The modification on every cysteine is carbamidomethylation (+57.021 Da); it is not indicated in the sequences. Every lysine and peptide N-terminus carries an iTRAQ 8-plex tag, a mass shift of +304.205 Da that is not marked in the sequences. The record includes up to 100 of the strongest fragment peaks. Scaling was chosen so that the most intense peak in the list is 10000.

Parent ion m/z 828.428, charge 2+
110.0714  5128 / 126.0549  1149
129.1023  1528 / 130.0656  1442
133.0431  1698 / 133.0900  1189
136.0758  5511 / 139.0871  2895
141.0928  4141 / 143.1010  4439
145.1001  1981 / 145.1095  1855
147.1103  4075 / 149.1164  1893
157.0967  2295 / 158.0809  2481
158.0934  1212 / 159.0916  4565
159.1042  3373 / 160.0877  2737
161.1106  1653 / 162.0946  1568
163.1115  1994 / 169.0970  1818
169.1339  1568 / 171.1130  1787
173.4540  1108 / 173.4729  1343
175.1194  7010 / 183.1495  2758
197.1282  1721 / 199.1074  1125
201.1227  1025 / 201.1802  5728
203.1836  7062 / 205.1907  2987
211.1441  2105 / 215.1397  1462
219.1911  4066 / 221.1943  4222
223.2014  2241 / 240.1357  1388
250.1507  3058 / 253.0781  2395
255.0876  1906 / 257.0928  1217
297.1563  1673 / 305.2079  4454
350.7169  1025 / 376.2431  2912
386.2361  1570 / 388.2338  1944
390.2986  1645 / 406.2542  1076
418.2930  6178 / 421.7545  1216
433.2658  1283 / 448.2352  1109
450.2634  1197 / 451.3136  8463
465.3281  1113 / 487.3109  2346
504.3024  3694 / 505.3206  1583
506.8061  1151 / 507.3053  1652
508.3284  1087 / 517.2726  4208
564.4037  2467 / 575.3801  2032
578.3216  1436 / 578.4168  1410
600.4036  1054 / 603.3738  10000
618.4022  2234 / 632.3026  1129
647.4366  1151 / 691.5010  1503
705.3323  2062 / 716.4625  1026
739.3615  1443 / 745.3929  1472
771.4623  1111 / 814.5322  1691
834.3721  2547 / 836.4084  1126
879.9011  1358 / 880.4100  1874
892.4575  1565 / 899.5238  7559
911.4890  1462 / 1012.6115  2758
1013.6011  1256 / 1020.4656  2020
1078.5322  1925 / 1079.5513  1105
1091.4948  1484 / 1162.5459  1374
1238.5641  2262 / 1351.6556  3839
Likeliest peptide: LCWFLDEAAAR
P(correct): 0.99
Mods: only the fixed ones
Intensity explained: 16%
Protein match: 6-phosphogluconolactonase (PGLS, A0A4X1UGK7)
Protein positions: 236-246
Species: Sus scrofa
Annotated peaks:
  133.0431 immonium C(cam)
  158.0934 y1-NH3
  159.0916 immonium W
  175.1194 y1
  388.2338 y4
  390.2986 a1
  418.2930 b1
  517.2726 y5
  578.3216 b2
  632.3026 y6
  745.3929 y7
  892.4575 y8
  911.4890 b4
  1078.5322 y9
  1238.5641 y10

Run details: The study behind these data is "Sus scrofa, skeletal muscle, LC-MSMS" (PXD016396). The sample was obtained from Sus scrofa domesticus. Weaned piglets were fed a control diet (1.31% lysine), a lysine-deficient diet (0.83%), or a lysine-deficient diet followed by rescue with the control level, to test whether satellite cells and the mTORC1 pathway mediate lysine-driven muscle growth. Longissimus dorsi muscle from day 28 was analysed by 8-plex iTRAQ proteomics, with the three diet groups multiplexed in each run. Recorded for this sample: run type: fraction series; strain: Duroc x Landrace x Large White crossbred; material: longissimus dorsi skeletal muscle; multiplexed diets: control (1.31% lysine), lysine deficiency (0.83% lysine), lysine rescue, pooled reference; fraction: 8. Protease for the digest: trypsin. Precursors were fragmented using HCD; instrument: Orbitrap Fusion.